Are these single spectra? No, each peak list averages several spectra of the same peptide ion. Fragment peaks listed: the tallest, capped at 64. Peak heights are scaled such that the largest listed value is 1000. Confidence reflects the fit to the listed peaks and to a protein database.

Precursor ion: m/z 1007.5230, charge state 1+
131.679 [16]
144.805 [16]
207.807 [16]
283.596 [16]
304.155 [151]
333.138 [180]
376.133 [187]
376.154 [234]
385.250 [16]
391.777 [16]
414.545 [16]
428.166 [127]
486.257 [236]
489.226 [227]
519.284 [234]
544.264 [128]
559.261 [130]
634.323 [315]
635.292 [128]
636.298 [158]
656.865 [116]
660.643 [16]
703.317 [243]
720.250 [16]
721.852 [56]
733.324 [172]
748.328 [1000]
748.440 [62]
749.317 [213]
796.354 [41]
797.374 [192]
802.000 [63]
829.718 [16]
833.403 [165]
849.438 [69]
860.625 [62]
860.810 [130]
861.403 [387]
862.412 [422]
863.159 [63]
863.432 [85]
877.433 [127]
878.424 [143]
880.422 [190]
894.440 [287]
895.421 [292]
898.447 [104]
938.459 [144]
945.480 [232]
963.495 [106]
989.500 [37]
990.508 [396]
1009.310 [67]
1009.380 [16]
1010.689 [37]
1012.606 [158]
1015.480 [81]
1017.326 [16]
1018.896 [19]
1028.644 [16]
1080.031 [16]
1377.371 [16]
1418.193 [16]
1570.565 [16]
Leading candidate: IPYDMQLK
Probability correct: 99%
Other candidates: none close
PTMs: none | Explained intensity: 45% | Backbone bonds with an ion: 6 of 7 | Taxon: Zea mays | Order not shown by the fragments: M5-Q6
Peak labels: {"b4": 489.226, "y4": 519.284, "y5": 634.323, "b6": 748.328, "y6": 797.374, "a7": 833.403, "b7": 861.403, "b7+i": 862.412, "y7-NH3": 877.433, "y7-NH3+i": 878.424, "y7": 894.440, "precursor-H2O": 989.500, "precursor-NH3": 990.508}

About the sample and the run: Origin (species): Zea mays. Fragmented by CID.